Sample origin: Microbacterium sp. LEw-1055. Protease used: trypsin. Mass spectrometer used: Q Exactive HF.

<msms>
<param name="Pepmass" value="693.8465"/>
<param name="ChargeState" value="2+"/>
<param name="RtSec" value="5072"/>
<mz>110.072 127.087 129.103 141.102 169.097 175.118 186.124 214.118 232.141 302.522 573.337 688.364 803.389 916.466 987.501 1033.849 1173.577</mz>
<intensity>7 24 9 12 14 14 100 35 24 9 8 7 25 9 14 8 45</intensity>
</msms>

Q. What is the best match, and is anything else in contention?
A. NVGEALDDVLEGR
ID confidence: confident

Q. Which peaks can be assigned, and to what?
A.
  175.12 y1
  186.12 a2
  214.12 b2
  232.14 y2
  573.34 y5
  688.36 y6
  803.39 y7
  916.47 y8
  987.50 y9
  1173.58 y11